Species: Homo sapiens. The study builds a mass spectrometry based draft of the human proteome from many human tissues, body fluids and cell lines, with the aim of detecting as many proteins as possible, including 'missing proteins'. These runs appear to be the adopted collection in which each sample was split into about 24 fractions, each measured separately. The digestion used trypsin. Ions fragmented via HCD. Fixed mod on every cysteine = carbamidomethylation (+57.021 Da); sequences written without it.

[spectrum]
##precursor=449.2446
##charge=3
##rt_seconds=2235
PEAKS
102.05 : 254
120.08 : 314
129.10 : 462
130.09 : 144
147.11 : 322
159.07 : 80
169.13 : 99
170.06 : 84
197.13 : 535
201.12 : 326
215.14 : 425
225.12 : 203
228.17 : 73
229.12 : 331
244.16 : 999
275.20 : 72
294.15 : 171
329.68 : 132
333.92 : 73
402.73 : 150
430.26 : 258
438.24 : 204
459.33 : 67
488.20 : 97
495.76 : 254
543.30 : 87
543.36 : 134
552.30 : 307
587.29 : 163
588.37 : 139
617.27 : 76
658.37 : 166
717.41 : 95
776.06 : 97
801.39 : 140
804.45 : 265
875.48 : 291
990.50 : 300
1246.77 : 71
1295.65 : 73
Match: (ac)-SLLDASEEAIKK
Estimated confidence: 99%
Modified residues: acetylation on the N-terminus
Formula: C58H100N14O22
Monoisotopic mass: 1344.7137 Da
Mass error: -1.3 ppm
Cleavages seen: 9 of 11
Precursor neutral mass: 1344.712 Da
Order taken from the database: S1-L2, A9-I10
Fragment annotation: [(147.11, "y1"), (275.20, "y2"), (459.33, "y4"), (588.37, "y5"), (717.41, "y6"), (804.45, "y7"), (402.73, "y7(2+)"), (875.48, "y8"), (438.24, "y8(2+)"), (990.50, "y9"), (495.76, "y9(2+)"), (552.30, "y10(2+)"), (129.10, "y1-H2O"), (130.09, "y1-NH3"), (543.30, "y10-H2O(2+)"), (225.12, "b2-H2O"), (102.05, "a1"), (215.14, "a2"), (159.07, "AS internal"), (201.12, "LD-CO internal"), (229.12, "LD internal")]